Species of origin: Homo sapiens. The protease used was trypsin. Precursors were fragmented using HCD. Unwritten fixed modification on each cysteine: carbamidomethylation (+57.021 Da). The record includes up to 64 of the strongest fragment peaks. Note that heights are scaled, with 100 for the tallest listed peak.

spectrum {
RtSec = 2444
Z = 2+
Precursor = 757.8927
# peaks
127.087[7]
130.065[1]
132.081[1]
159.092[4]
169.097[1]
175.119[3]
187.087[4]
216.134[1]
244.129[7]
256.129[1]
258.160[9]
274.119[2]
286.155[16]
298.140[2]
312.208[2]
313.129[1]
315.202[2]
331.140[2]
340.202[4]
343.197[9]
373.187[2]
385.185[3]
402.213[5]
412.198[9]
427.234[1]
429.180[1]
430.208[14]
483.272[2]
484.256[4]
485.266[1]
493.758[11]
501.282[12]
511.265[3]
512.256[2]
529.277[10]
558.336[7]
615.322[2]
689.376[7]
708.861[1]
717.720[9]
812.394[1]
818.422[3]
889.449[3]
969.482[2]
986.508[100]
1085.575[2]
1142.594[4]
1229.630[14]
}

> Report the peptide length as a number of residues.
Length: 14 residues.

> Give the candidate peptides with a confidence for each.
VWSGVPAEMPGTKR, confident, 99%

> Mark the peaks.
159.092	Imm-W
169.097	int(PA)
175.119	y1
244.129	int(SGV)
256.129	int(PGT)
258.160	a2
274.119	int(WS)
286.155	b2
298.140	int(PAE)
313.129	int(WSG-H2O)
331.140	int(WSG)
373.187	b3
402.213	a4
412.198	b4-H2O
429.180	int(PAEM)
430.208	b4
493.758	y9²⁺
501.282	a5
511.265	b5-H2O
529.277	b5
558.336	y5
615.322	y12²⁺
689.376	y6
818.422	y7
889.449	y8
969.482	y9-NH3
986.508	y9
1085.575	y10
1142.594	y11
1229.630	y12

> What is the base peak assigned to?
The peak at m/z 986.508 is assigned to y9, which represents the last 9 residues (PAEMPGTKR), charge 1+.